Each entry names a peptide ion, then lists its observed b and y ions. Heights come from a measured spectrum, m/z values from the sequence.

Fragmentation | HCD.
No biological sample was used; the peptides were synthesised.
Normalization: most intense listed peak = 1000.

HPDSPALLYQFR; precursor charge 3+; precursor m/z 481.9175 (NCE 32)
[175.119,115] = y1
[235.119,171] = b2
[267.619,39] = b5++
[303.138,13] = b6++
[307.158,37] = y4++
[322.187,110] = y2
[350.146,23] = b3
[359.680,6] = b7++
[363.700,8] = y5++
[420.242,5] = y6++
[437.178,204] = b4
[450.246,302] = y3
[605.268,449] = b6
[613.309,1000] = y4
[718.352,354] = b7
[726.393,454] = y5
[831.436,68] = b8
[839.477,102] = y6
[910.515,20] = y7
[994.499,6] = b9

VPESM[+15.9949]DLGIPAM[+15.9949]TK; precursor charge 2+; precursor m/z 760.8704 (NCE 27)
[147.113,29] = y1
[197.128,95] = b2
[248.160,79] = y2
[326.171,97] = b3
[395.196,62] = y3
[413.203,39] = b4
[466.233,28] = y4
[554.772,2] = y10++
[560.238,33] = b5
[563.286,1000] = y5
[598.289,10] = y11++
[662.810,8] = y12++
[675.265,71] = b6
[676.370,44] = y6
[711.336,754] = y13++
[733.391,225] = y7
[788.349,65] = b7
[845.371,63] = b8
[846.475,75] = y8
[958.455,253] = b9
[961.502,67] = y9
[1055.508,3] = b10
[1108.538,28] = y10
[1126.545,14] = b11
[1195.570,81] = y11
[1273.580,11] = b12
[1324.612,56] = y12
[1374.628,3] = b13
[1421.665,10] = y13

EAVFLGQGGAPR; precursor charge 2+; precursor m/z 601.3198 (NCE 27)
[175.119,18] = y1
[201.087,226] = b2
[272.172,96] = y2
[300.155,214] = b3
[343.209,28] = y3
[378.212,22] = y8++
[400.230,38] = y4
[447.224,83] = b4
[451.746,72] = y9++
[457.252,178] = y5
[501.280,40] = y10++
[560.308,39] = b5
[585.310,105] = y6
[617.329,12] = b6
[642.332,1000] = y7
[755.416,480] = y8
[902.484,539] = y9
[1001.553,75] = y10

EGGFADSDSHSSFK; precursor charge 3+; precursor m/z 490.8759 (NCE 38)
[147.113,904] = y1
[187.071,745] = b2
[244.093,94] = b3
[294.181,368] = y2
[303.156,160] = y5++
[346.672,333] = y6++
[381.213,324] = y3
[404.185,273] = y7++
[447.701,855] = y8++
[468.245,1000] = y4
[505.215,855] = y9++
[540.733,490] = y10++
[605.304,450] = y5
[692.336,630] = y6
[807.363,469] = y7
[894.395,595] = y8
[1009.422,314] = y9
[1080.459,138] = y10

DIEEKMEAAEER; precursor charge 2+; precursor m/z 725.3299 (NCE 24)
[175.119,173] = y1
[229.118,388] = b2
[304.162,561] = y2
[358.161,410] = b3
[433.204,124] = y3
[482.232,207] = y8++
[487.203,264] = b4
[504.241,164] = y4
[546.753,446] = y9++
[575.278,231] = y5
[611.274,544] = y10++
[667.816,577] = y11++
[704.321,575] = y6
[746.339,223] = b6
[835.361,1000] = y7
[963.456,405] = y8
[1092.499,252] = y9
[1146.498,163] = b10
[1221.542,224] = y10
[1275.541,89] = b11

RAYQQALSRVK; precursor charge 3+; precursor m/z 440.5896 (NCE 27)
[147.113,65] = y1
[228.146,44] = b2
[245.161,20] = y4++
[246.181,20] = y2
[260.137,246] = b4++
[301.703,151] = y5++
[324.167,289] = b5++
[337.221,83] = y6++
[359.685,137] = b6++
[391.209,337] = b3
[401.251,44] = y7++
[402.282,49] = y3
[489.314,681] = y4
[519.267,627] = b4
[537.794,83] = b9++
[587.328,67] = b10++
[602.398,1000] = y5
[647.326,408] = b5
[673.436,652] = y6
[718.363,252] = b6
[801.494,162] = y7

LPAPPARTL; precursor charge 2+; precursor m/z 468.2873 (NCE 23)
[132.102,2] = y1
[211.144,252] = b2
[233.150,3] = y2
[279.174,11] = y5++
[282.181,282] = b3
[327.700,1000] = y6++
[352.216,4] = b7++
[363.219,118] = y7++
[379.234,30] = b4
[389.251,3] = y3
[402.740,12] = b8++
[411.745,967] = y8++
[460.288,7] = y4
[476.287,1] = b5
[547.324,1] = b6
[557.341,160] = y5
[654.393,461] = y6
[703.425,1] = b7
[725.430,288] = y7
[804.473,1] = b8
[822.483,54] = y8

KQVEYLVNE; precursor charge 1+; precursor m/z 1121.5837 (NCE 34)
[257.161,267] = b2
[262.103,181] = y2
[356.229,597] = b3
[361.172,128] = y3
[485.272,492] = b4
[637.319,51] = y5
[648.335,629] = b5
[761.419,1000] = b6
[860.488,719] = b7
[974.531,88] = b8

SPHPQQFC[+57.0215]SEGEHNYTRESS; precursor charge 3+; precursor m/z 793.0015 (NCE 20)
[185.092,52] = b2
[322.151,550] = b3
[497.223,209] = y8++
[561.744,40] = y9++
[579.273,48] = y5
[590.255,227] = y10++
[742.337,93] = y6
[761.312,201] = b13++
[778.308,175] = y13++
[818.334,116] = b14++
[851.842,91] = y14++
[856.380,195] = y7
[899.866,47] = b15++
[915.871,38] = y15++
[979.900,104] = y16++
[993.438,85] = y8
[1028.427,1000] = y17++
[1028.440,1000] = b17++
[1096.956,156] = y18++
[1198.495,49] = b10

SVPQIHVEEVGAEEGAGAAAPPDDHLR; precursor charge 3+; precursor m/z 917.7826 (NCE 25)
[175.119,27] = y1
[187.108,41] = b2
[288.203,15] = y2
[328.162,18] = y5++
[376.688,13] = y6++
[412.219,25] = b4
[425.214,543] = y7++
[460.733,79] = y8++
[496.251,40] = y9++
[525.303,18] = b5
[531.770,29] = y10++
[540.289,38] = y4
[560.281,45] = y11++
[588.306,13] = b11++
[595.799,33] = y12++
[623.825,19] = b12++
[624.310,31] = y13++
[655.316,13] = y5
[662.362,19] = b6
[688.831,72] = y14++
[752.369,135] = y6
[752.868,79] = b14++
[753.353,90] = y15++
[761.430,24] = b7
[781.378,64] = b15++
[788.871,31] = y16++
[816.897,53] = b16++
[817.382,75] = y17++
[845.408,164] = b17++
[849.421,1000] = y7
[866.916,40] = y18++
[880.926,107] = b18++
[916.445,108] = b19++
[920.458,294] = y8
[951.963,88] = b20++
[991.496,238] = y9
[995.959,27] = y20++
[1019.516,34] = b9
[1045.493,23] = y21++
[1062.533,60] = y10
[1114.022,58] = y22++
[1118.584,73] = b10
[1119.554,166] = y11
[1164.043,36] = b24++
[1170.564,16] = y23++
[1175.605,21] = b11
[1190.591,26] = y12
[1246.643,46] = b12
[1247.613,46] = y13
[1283.120,46] = y25++
[1375.685,29] = b13
[1376.655,27] = y14
[1504.728,25] = b14
[1632.786,14] = b16
[1902.919,23] = b20

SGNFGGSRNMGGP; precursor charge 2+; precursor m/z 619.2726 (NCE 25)
[116.071,959] = y1
[173.092,479] = y2
[230.114,310] = y3
[504.719,182] = b10++
[533.230,211] = b11++
[561.741,1000] = b12++
[1008.432,393] = b10
[1065.453,354] = b11
[1122.474,626] = b12

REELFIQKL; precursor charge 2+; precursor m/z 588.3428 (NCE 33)
[132.102,75] = y1
[260.197,433] = y2
[388.255,78] = y3
[415.194,137] = b3
[528.278,169] = b4
[675.346,937] = b5
[788.430,858] = b6
[916.489,1000] = b7